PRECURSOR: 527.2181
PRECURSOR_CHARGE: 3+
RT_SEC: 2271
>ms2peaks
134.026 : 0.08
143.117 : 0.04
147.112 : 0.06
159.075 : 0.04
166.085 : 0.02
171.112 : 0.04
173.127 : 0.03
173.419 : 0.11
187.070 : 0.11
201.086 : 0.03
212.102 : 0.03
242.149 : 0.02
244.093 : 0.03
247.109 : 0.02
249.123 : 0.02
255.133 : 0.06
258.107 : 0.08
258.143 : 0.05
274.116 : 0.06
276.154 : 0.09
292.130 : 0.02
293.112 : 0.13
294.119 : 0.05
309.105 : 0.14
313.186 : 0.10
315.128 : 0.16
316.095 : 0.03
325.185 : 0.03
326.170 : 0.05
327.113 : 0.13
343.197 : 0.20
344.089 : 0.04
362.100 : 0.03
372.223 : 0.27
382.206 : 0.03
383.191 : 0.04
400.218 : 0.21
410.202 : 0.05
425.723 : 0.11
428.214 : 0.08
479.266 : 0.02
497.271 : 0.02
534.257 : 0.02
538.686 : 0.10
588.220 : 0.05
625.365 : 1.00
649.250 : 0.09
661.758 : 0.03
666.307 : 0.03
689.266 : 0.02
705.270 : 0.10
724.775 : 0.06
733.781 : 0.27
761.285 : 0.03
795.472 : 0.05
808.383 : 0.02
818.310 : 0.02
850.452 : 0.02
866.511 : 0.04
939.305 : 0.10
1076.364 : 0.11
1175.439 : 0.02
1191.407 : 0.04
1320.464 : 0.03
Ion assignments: [(147.112, "y1 +K"), (276.154, "y2 +E"), (649.250, "y5 +PC(+58.01)D"), (939.305, "y7 +C(+58.01)E"), (1076.364, "y8 +H"), (538.686, "y8²⁺"), (1175.439, "y9 +V"), (588.220, "y9²⁺"), (661.758, "y10²⁺ +F"), (705.270, "y11²⁺ +S"), (733.781, "y12²⁺ +G"), (171.112, "b2 +LG"), (258.143, "b3 +S"), (724.775, "y12-H2O²⁺"), (143.117, "a2"), (274.116, "internal-GSF-H2O"), (292.130, "internal-GSF")]
Peptide: LGSFVHC(+58.01)EPC(+58.01)DEK, probability 0.99
PTMs: carboxymethylation on C7 and carboxymethylation on C10 | Formula: C66H98N16O25S2 | Calculated monoisotopic mass: 1578.6330 Da | Matched intensity: 25% | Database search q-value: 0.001 | Species: Homo sapiens | Precursor neutral mass: 1578.632 Da | Termini: one end was not made by the enzyme

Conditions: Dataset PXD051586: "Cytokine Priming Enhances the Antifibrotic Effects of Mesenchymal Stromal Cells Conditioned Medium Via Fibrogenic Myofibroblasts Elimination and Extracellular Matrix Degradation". Material from Homo sapiens was analysed. The study tests whether conditioned medium from human adipose-derived mesenchymal stromal cells promotes fibrosis resolution in vitro, and whether cytokine priming of the cells enhances this effect. The secreted proteome of resting and cytokine-primed stromal cell conditioned medium from four donors was profiled by label-free LC-MS/MS. Experimental condition: strain: adipose-derived mesenchymal stromal cells; material: conditioned medium; treatment: none (resting); extract: proteins retained on 3 kDa filter. The digesting enzyme was trypsin. The instrument in this experiment was Orbitrap Fusion.